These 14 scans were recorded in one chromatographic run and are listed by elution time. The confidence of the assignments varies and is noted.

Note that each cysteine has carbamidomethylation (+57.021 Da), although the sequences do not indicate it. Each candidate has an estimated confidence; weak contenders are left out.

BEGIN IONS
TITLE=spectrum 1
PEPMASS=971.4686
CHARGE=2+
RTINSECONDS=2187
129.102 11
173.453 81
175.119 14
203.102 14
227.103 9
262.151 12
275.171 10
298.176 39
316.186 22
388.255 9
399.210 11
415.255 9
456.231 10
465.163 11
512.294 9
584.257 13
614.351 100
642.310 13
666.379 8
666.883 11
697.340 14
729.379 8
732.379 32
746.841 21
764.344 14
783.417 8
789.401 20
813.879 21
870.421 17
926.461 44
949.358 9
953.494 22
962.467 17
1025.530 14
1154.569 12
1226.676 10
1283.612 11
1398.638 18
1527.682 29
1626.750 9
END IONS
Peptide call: KDVDEAYM[Oxidation]NKVELESR, 60%
Fragment annotation:
m/z 175.119: y1
m/z 227.103: b2-NH3
m/z 262.151: y2
m/z 732.379: y6
m/z 962.467: precursor-H2O++

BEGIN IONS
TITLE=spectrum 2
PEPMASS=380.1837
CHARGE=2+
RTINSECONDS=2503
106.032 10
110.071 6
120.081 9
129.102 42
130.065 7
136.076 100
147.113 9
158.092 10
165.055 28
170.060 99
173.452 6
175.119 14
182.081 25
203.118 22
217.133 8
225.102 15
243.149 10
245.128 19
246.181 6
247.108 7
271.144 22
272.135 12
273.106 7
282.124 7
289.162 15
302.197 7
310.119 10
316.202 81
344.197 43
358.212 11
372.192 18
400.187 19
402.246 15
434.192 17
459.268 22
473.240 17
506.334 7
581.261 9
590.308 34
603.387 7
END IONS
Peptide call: no confident match

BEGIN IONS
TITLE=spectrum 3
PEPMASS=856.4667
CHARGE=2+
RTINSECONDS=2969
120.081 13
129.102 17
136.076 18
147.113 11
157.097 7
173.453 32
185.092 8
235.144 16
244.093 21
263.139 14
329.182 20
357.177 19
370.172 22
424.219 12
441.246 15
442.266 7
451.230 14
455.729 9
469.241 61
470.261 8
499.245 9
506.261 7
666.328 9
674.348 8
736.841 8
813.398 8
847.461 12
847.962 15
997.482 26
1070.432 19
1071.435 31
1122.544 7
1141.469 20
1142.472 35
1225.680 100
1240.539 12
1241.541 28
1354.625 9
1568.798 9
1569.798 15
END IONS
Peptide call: no confident match
A peptide near this m/z would explain some peaks: AGDIIVAGENFGCGSSR [z=2] - b3 244.093, b4 357.177, b5 470.261, y10 1070.432, y11 1141.469, y12 1240.539

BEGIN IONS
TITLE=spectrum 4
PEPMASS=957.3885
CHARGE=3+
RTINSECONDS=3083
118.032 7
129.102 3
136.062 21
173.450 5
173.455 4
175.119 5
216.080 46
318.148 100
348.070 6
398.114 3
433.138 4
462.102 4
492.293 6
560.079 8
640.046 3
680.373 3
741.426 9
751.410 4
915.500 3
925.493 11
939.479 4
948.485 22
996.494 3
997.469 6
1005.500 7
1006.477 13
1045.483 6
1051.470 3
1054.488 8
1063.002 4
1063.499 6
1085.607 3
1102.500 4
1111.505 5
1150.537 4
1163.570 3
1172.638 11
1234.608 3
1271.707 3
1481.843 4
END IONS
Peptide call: unidentified

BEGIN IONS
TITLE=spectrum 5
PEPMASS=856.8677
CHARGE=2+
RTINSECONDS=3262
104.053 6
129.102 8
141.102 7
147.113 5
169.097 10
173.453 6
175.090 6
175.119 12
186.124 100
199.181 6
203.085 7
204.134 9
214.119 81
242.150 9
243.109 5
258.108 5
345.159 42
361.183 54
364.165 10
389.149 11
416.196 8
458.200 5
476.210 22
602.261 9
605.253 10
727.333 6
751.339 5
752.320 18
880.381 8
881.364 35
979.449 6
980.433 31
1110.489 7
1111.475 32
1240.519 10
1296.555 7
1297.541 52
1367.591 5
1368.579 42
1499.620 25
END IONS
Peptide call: not identified

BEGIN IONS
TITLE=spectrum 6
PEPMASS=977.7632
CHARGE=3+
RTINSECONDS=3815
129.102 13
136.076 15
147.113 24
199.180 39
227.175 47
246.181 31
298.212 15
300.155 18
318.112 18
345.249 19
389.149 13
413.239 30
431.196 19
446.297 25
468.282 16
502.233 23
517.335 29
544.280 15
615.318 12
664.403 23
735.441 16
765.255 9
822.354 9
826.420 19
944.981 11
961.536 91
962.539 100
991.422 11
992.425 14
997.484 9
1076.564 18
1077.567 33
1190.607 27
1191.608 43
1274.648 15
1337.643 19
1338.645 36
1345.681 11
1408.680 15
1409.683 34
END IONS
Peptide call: HTDPNWAPSPEQEEANMPYQMMLSK, 45%
Fragment annotation:
m/z 129.102: y1-H2O
m/z 136.076: imm Y
m/z 147.113: y1
m/z 822.354: b7
m/z 997.484: y8
Further peaks fit a co-eluting peptide: ILADMAM[Oxidation]NDPEAFATVVK [z=2] - b2 227.175, y2 246.181, b3 298.212, y3 345.249, b4 413.239, y4 446.297, y5 517.335, b5 544.280, b6 615.318, y6 664.403, y7 735.441, y9 961.536, b9 991.422, y10 1076.564, y11 1190.607, y12 1337.643, y13 1408.680

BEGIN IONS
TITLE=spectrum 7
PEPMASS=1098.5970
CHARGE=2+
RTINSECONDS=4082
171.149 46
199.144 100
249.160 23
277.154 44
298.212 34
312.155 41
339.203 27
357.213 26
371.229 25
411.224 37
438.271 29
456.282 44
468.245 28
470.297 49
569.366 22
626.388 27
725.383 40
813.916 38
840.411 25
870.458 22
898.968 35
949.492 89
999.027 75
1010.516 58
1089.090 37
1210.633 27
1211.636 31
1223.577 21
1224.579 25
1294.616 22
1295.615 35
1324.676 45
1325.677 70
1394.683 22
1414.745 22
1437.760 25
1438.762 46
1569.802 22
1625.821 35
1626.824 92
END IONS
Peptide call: none found

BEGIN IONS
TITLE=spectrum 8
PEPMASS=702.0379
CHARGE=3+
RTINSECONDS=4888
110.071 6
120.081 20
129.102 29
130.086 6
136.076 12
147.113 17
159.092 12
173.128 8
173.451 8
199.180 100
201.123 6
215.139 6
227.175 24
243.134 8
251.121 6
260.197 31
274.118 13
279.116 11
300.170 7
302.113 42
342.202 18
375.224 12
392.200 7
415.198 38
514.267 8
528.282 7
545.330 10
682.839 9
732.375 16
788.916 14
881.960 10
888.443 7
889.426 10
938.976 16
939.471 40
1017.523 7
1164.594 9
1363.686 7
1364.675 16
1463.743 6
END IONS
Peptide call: none found

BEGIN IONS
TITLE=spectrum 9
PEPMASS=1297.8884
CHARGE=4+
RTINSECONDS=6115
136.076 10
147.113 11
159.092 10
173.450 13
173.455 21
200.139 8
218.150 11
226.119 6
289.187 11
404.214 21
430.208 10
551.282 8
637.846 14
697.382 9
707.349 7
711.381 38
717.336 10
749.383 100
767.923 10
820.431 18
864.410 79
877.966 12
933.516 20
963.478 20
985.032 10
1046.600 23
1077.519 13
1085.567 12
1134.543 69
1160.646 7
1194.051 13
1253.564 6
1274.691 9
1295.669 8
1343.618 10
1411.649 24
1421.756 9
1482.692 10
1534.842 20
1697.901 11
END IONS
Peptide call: no peptide assigned

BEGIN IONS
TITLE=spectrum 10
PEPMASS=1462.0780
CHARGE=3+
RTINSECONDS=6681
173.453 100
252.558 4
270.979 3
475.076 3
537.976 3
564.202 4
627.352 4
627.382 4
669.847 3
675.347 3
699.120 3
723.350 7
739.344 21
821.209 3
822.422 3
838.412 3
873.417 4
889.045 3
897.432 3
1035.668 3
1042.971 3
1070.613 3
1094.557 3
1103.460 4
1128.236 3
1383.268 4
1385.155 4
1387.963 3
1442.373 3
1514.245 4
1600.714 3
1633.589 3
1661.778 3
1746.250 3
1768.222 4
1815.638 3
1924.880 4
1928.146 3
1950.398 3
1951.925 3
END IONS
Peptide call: no peptide assigned

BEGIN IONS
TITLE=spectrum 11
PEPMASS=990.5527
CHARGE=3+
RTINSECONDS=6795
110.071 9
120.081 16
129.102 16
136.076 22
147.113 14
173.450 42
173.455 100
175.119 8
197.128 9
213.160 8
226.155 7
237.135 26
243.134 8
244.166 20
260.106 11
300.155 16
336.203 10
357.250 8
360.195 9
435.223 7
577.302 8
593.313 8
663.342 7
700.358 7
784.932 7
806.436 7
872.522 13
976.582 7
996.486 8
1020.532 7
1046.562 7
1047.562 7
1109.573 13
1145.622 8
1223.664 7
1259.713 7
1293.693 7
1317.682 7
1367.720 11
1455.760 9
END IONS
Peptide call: no peptide assigned

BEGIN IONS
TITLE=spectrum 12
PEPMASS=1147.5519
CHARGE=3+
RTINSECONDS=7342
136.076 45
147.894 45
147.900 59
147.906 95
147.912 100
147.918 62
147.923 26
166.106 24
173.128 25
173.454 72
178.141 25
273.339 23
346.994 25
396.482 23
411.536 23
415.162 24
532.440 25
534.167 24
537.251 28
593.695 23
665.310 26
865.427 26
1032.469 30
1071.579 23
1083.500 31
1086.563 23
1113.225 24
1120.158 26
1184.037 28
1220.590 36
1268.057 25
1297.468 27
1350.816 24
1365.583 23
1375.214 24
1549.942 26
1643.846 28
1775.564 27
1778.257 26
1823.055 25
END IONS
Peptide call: unidentified

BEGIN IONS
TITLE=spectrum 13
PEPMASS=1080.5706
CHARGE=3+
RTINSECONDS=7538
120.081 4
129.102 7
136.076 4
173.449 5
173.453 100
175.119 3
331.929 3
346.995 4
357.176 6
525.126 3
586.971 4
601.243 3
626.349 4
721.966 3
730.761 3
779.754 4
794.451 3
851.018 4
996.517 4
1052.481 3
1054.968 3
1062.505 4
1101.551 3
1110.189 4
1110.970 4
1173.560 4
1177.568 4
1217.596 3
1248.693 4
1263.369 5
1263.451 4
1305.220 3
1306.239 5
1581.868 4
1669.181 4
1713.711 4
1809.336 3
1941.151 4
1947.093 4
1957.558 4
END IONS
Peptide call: not identified

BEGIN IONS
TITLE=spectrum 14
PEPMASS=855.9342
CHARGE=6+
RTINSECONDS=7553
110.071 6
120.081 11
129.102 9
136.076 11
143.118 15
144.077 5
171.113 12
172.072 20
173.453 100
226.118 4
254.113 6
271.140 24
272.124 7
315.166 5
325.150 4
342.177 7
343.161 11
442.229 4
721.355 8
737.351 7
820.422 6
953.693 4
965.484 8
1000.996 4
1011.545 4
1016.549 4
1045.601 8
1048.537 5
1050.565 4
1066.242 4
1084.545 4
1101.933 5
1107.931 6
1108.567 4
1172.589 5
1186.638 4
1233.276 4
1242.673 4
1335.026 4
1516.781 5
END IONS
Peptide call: no reliable match

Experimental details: Organisms in this study: Sulfurospirillum multivorans and Sulfurospirillum cavolei NBRC 109482. Sample details: material: cells; extract: crude extract, short SDS gel cleanup. The protease used was trypsin. How were the spectra acquired? On Orbitrap Fusion, using HCD.